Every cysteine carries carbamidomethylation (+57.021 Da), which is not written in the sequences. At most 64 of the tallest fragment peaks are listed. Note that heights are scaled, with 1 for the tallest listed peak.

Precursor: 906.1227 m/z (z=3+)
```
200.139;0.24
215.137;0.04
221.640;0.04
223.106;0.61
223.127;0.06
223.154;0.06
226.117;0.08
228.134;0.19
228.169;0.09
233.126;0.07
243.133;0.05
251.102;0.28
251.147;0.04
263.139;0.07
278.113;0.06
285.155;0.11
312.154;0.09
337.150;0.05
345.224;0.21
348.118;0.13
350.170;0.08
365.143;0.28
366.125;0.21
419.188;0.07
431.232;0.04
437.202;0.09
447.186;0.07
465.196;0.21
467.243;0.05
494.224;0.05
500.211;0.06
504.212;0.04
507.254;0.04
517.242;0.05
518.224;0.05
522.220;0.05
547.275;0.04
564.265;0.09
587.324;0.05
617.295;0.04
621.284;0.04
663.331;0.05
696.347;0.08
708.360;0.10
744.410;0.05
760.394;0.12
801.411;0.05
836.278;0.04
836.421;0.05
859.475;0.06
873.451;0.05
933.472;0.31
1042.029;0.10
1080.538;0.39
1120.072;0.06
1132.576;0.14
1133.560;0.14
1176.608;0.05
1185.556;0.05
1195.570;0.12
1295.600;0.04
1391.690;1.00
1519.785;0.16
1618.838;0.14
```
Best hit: SYNLGVN[+0.9840]SYVVKPVDFPQFTDAVR 0.95
Mods: deamidation on N7
Matched intensity: 79%
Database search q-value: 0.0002
Neutral mass: 2715.346 Da
Residues whose order the peaks leave open: S1-Y2, G5-V6, N7-Y9, P13-V14, F19-D21, A22-R24
Explained peaks: int(NL-CO) (200.14); a2 (223.11); int(PQ) (226.12); int(NL) (228.13); int(VK) (228.17); b2 (251.10); int(YV) (263.14); int(YN) (278.11); int(NLG) (285.16); int(PVD) (312.15); a3 (337.15); y3 (345.22); b3-NH3 (348.12); int(SYV) (350.17); b3 (365.14); int(N[+0.9840]SY) (366.13); int(VN[+0.9840]SY) (465.20); y8++ (467.24); b5-H2O (517.24); b5-NH3 (518.22); b6-NH3 (617.30); b12++ (663.33); y12++ (696.35); y6 (708.36); y13++ (760.39); y14-NH3++ (801.41); y7 (836.42); y15++ (859.48); y8 (933.47); y18++ (1042.03); y9 (1080.54); y20++ (1120.07); y21++ (1176.61); y10 (1195.57); y12 (1391.69); y13 (1519.79); y14 (1618.84)

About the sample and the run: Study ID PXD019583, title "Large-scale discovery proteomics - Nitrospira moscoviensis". The origin of the sample is Nitrospira moscoviensis. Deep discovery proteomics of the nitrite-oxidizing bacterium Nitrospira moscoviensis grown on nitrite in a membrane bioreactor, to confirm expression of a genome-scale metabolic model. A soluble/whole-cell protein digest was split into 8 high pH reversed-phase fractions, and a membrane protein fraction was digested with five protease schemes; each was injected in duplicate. Sample details: run type: fraction series; strain: M-1; genome: NZ_CP011801.1; material: cells; medium: NOB mineral salts medium with nitrite; setting: membrane bioreactor, steady state; extract: soluble protein fraction, high pH reversed-phase fractionated; fraction: high pH fraction 6. Digestion of the proteins employed trypsin. Acquisition was done on Q Exactive.